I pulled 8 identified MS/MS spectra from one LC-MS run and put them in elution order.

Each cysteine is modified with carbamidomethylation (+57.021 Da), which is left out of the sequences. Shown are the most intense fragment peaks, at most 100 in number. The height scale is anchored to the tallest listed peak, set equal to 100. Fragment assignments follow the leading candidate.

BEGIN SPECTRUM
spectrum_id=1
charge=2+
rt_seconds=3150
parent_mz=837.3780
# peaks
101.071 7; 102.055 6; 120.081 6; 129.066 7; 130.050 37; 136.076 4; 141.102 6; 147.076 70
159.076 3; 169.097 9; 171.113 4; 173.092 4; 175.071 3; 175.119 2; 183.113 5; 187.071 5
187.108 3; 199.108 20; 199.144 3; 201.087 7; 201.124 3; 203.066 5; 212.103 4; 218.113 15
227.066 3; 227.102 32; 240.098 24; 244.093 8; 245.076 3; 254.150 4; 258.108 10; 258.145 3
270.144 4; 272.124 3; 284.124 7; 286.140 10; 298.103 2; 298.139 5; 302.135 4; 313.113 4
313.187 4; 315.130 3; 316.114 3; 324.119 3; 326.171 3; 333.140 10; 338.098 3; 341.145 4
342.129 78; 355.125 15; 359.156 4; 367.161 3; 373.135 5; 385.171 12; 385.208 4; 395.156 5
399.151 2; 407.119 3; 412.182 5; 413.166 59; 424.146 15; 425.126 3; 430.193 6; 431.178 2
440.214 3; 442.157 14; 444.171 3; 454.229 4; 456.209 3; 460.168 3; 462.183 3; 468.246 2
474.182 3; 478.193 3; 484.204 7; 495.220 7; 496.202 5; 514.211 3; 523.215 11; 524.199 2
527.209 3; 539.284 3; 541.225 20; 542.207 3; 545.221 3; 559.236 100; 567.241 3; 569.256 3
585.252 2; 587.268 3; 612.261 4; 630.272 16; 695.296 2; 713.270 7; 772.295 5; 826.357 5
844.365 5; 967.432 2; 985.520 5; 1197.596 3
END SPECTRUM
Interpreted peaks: 147.08 -> y1, 218.11 -> y2, 333.14 -> y3, 462.18 -> y4, 630.27 -> y6, 258.11 -> b2, 373.14 -> b3, 460.17 -> b4, 559.24 -> b5, 844.37 -> b8, 129.07 -> y1-H2O, 130.05 -> y1-NH3, 201.09 -> y2-NH3, 315.13 -> y3-H2O, 316.11 -> y3-NH3, 444.17 -> y4-H2O, 612.26 -> y6-H2O, 240.10 -> b2-H2O, 355.13 -> b3-H2O, 442.16 -> b4-H2O, 541.23 -> b5-H2O, 542.21 -> b5-NH3, 713.27 -> b7-H2O, 826.36 -> b8-H2O, 102.06 -> a1, 141.10 -> internal AP-CO, 159.08 -> internal DA-CO, 169.10 -> internal AP, 171.11 -> internal GI, 173.09 -> internal TA, 175.07 -> internal DS-CO, 183.11 -> internal VT-H2O, 187.07 -> internal DA, 187.11 -> internal SV, 199.11 -> internal PE-CO, 201.12 -> internal VT, 203.07 -> internal DS, 227.07 -> internal ED-H2O, 227.10 -> internal PE, 244.09 -> internal QD, 245.08 -> internal ED, 270.14 -> internal TAP, 272.12 -> internal VDG, 284.12 -> internal DSV-H2O, 286.14 -> internal DGI, 298.14 -> internal APE, 302.14 -> internal DSV, 324.12 -> internal PED-H2O, 342.13 -> internal PED, 359.16 -> internal SVDG, 385.21 -> internal VDGI, 413.17 -> internal APED, 430.19 -> internal QDSV, 101.07 -> Q immonium
Ranking:
* EQDSVDGIVTAPEDAQ, high, 99%
Theoretical neutral mass: 1672.7428 Da

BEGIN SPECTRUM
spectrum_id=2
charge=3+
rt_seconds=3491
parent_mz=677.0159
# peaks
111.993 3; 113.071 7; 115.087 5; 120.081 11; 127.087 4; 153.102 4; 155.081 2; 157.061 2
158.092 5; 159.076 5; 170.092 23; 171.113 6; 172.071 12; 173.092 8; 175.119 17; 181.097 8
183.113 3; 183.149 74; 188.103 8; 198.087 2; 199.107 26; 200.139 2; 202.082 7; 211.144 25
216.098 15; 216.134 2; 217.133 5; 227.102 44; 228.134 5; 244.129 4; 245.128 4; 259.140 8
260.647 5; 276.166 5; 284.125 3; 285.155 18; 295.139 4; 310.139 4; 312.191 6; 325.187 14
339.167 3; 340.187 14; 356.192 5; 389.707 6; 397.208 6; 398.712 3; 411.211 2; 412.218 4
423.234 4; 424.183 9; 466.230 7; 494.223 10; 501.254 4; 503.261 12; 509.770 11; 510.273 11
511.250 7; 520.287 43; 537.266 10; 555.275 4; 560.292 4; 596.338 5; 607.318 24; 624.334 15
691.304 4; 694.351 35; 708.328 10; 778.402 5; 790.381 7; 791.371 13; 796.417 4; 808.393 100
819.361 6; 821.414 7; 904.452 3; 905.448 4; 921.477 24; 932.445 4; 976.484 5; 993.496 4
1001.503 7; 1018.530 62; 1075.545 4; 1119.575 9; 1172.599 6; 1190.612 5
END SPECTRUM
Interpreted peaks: 175.12 -> y1, 276.17 -> y2, 423.23 -> y3, 520.29 -> y4, 260.65 -> y4(2+), 607.32 -> y5, 694.35 -> y6, 808.39 -> y7, 921.48 -> y8, 1018.53 -> y9, 509.77 -> y9(2+), 1119.58 -> y10, 560.29 -> y10(2+), 1190.61 -> y11, 216.10 -> b3, 555.28 -> b6, 158.09 -> y1-NH3, 259.14 -> y2-NH3, 503.26 -> y4-NH3, 339.17 -> y6-NH3(2+), 790.38 -> y7-H2O, 791.37 -> y7-NH3, 904.45 -> y8-NH3, 1001.50 -> y9-NH3, 501.25 -> y9-NH3(2+), 1172.60 -> y11-H2O, 198.09 -> b3-H2O, 295.14 -> b4-H2O, 424.18 -> b5-H2O, 537.27 -> b6-H2O, 708.33 -> b8-H2O, 821.41 -> b9-H2O, 993.50 -> b11-H2O, 188.10 -> a3, 155.08 -> internal AT-H2O, 159.08 -> internal GT, 171.11 -> internal IG, 172.07 -> internal GN, 173.09 -> internal AT, 181.10 -> internal TP-H2O, 183.15 -> internal PI-CO, 199.11 -> internal TP, 200.14 -> internal NL-CO, 202.08 -> internal NS, 211.14 -> internal PI, 217.13 -> internal PF-CO, 227.10 -> internal PE, 228.13 -> internal NL, 245.13 -> internal PF, 285.16 -> internal IGN, 312.19 -> internal TPI, 325.19 -> internal PIN, 340.19 -> internal PEI, 356.19 -> internal GNLA, 397.21 -> internal PEIG, 412.22 -> internal PINS, 511.25 -> internal PEIGN, 624.33 -> internal PEIGNL, 120.08 -> F immonium, 510.27 -> y9(2+) isotope
Ranking:
* GGTPEIGNLATPINSSPFTR, high, 99%
Theoretical neutral mass: 2028.0276 Da
Protein's organism: Synechococcus elongatus

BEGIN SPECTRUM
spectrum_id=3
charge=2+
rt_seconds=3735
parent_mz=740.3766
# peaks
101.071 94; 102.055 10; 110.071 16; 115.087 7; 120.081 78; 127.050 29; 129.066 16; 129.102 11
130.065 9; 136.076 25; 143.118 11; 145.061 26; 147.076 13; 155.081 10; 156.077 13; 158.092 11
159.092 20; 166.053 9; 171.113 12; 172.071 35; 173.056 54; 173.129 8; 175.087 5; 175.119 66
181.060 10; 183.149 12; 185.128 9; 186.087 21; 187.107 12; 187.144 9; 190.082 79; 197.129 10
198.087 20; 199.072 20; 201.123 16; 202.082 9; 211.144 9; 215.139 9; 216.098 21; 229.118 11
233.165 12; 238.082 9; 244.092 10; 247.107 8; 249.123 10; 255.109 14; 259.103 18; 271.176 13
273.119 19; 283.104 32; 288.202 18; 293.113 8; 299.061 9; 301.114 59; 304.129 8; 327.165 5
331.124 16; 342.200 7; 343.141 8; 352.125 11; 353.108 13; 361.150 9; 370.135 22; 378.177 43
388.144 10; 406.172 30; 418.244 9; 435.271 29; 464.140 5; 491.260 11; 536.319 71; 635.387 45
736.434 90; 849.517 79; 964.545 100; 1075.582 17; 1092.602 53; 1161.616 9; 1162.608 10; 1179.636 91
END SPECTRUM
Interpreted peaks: 175.12 -> y1, 288.20 -> y2, 435.27 -> y3, 536.32 -> y4, 635.39 -> y5, 736.43 -> y6, 849.52 -> y7, 964.55 -> y8, 1092.60 -> y9, 1179.64 -> y10, 173.06 -> b2, 301.11 -> b3, 388.14 -> b4, 158.09 -> y1-NH3, 271.18 -> y2-NH3, 418.24 -> y3-NH3, 1075.58 -> y9-NH3, 1161.62 -> y10-H2O, 1162.61 -> y10-NH3, 283.10 -> b3-H2O, 370.14 -> b4-H2O, 145.06 -> a2, 273.12 -> a3, 173.13 -> internal TV-CO, 186.09 -> internal GQ, 187.14 -> internal LT-CO, 197.13 -> internal LT-H2O, 198.09 -> internal QS-H2O, 201.12 -> internal TV, 215.14 -> internal LT, 216.10 -> internal QS, 229.12 -> internal DL, 244.09 -> internal QD, 249.12 -> internal TF, 331.12 -> internal SQD, 101.07 -> Q immonium, 120.08 -> F immonium
Ranking:
* N(+0.98)GQSQDLTVTFLR, fairly high, 95%
Theoretical neutral mass: 1478.7365 Da

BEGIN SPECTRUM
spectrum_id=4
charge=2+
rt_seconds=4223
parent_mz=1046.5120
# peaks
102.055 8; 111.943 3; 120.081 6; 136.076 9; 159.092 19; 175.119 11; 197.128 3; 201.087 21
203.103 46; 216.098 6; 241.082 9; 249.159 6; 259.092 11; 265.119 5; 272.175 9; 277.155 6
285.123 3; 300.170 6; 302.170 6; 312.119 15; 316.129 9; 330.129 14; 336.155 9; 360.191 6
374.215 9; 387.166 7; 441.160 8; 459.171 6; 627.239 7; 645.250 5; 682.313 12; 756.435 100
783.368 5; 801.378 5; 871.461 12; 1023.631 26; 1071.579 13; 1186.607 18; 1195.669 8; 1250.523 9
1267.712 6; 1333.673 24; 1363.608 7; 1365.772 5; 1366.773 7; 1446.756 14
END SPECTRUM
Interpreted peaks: 175.12 -> y1, 374.22 -> y3, 756.44 -> y7, 871.46 -> y8, 1071.58 -> y10, 1186.61 -> y11, 1333.67 -> y12, 1446.76 -> y13, 259.09 -> b2, 330.13 -> b3, 459.17 -> b4, 645.25 -> b5, 241.08 -> b2-H2O, 312.12 -> b3-H2O, 441.16 -> b4-H2O, 627.24 -> b5-H2O, 102.06 -> a1, 201.09 -> internal EA, 272.18 -> internal WL-CO, 300.17 -> internal WL, 316.13 -> internal EW, 387.17 -> internal AEW, 120.08 -> F immonium, 159.09 -> W immonium
Ranking:
* EEAEWLFDTVDPATIQAR as its M+1 isotope, high, 99%
Theoretical neutral mass: 2089.9956 Da
Protein's organism: Synechococcus elongatus

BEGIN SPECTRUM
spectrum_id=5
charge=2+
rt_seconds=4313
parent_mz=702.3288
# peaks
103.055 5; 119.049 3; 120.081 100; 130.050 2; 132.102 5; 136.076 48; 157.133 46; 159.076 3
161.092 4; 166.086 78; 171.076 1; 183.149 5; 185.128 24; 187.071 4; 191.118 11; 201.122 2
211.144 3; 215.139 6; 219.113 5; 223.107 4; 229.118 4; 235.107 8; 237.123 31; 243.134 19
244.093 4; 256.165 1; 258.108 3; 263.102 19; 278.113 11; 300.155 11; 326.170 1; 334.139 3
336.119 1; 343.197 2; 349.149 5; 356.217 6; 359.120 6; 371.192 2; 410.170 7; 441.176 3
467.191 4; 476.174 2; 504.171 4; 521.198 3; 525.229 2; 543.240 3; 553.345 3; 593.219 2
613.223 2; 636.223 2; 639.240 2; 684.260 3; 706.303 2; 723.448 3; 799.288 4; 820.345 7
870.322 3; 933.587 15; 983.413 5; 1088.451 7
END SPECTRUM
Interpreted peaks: 166.09 -> y1, 237.12 -> y2, 185.13 -> b2, 300.16 -> b3, 371.19 -> b4, 543.24 -> b6, 706.30 -> b7, 820.35 -> b8, 983.41 -> b9, 219.11 -> y2-H2O, 525.23 -> b6-H2O, 157.13 -> a2, 343.20 -> a4, 159.08 -> internal DA-CO, 187.07 -> internal DA, 201.12 -> internal ID-CO, 229.12 -> internal ID, 235.11 -> internal YA, 244.09 -> internal DAG, 256.17 -> internal AIA, 278.11 -> internal YN, 336.12 -> internal GDY, 349.15 -> internal NYA, 359.12 -> internal DAGD, 441.18 -> internal YNY, 120.08 -> F immonium, 136.08 -> Y immonium
Ranking:
* AIDAGDYNYAIAF, high, 99%
Theoretical neutral mass: 1402.6405 Da
Protein's organism: Synechococcus elongatus

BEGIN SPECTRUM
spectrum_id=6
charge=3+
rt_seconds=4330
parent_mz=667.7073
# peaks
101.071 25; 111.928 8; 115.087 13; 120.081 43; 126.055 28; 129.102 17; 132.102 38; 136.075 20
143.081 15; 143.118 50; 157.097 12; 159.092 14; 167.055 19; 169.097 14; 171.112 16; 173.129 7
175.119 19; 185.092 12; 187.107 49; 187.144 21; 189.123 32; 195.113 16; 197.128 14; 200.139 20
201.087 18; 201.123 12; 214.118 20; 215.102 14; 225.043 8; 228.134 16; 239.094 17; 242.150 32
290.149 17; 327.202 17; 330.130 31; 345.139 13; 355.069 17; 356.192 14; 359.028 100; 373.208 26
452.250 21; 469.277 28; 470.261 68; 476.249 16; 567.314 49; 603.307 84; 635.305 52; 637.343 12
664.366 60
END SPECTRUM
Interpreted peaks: 132.10 -> y1, 189.12 -> y2, 373.21 -> y4, 470.26 -> y5, 567.31 -> y6, 664.37 -> y7, 143.08 -> b2, 242.15 -> b3, 356.19 -> b4, 469.28 -> b5, 171.11 -> y2-H2O, 452.25 -> b5-NH3, 115.09 -> a2, 327.20 -> internal VNI, 345.14 -> internal TDQ, 476.25 -> internal PPPPS, 101.07 -> Q immonium
Ranking:
* AAVNIVTDQILQAPPPPSGI, high, 99%
Theoretical neutral mass: 2000.0942 Da

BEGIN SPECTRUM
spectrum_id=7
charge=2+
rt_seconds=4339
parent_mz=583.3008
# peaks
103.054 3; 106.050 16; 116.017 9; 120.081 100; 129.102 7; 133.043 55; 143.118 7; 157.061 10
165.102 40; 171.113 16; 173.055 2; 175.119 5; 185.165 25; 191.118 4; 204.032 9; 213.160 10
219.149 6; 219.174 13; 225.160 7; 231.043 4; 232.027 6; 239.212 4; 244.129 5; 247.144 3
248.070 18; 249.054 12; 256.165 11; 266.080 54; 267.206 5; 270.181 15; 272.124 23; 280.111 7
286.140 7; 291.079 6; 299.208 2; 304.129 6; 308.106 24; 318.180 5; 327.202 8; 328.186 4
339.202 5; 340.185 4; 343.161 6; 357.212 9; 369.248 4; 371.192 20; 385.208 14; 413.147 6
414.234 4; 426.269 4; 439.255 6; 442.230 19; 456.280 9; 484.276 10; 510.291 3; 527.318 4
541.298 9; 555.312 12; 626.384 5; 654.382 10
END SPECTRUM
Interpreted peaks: 106.05 -> y1, 266.08 -> y2, 413.15 -> y3, 213.16 -> b2, 328.19 -> b3, 385.21 -> b4, 484.28 -> b5, 654.38 -> b7, 248.07 -> y2-H2O, 185.17 -> a2, 357.21 -> a4, 456.28 -> a5, 626.38 -> a7, 256.17 -> internal GVV, 270.18 -> internal VVA, 272.12 -> internal DGV, 286.14 -> internal LDG, 318.18 -> internal AVF, 327.20 -> internal GVVA, 369.25 -> internal VVAV, 371.19 -> internal DGVV, 120.08 -> F immonium, 133.04 -> C(cam) immonium
Ranking:
* VLDGVVAVFCS, high, 99%
Theoretical neutral mass: 1164.5849 Da
Protein's organism: Synechococcus elongatus

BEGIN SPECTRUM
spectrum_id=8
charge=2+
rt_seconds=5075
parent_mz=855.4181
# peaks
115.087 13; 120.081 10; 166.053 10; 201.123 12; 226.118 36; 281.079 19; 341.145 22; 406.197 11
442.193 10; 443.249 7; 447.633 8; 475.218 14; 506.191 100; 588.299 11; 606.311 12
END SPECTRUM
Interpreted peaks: 166.05 -> y1, 281.08 -> y2, 506.19 -> y4, 201.12 -> b2, 443.25 -> b4, 606.31 -> b5, 442.19 -> y4-CH4SO, 588.30 -> b5-H2O, 226.12 -> internal PQ, 341.15 -> internal PQD, 406.20 -> internal IEY
Ranking:
* SLIEYLVESGLPQDM(+15.99), fairly high, 90%
Theoretical neutral mass: 1708.8230 Da
Protein's organism: Synechococcus elongatus

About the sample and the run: The specimen is from Synechococcus elongatus PCC 7942 = FACHB-805. Sample conditions: strain: PCC 7942; material: isolated thylakoid membranes; genotype: wild type; medium: BG11; treatment: growth light (40 µmol photons m-2 s-1); time: 14 days. Cleaved with trypsin. The instrument used was Q Exactive.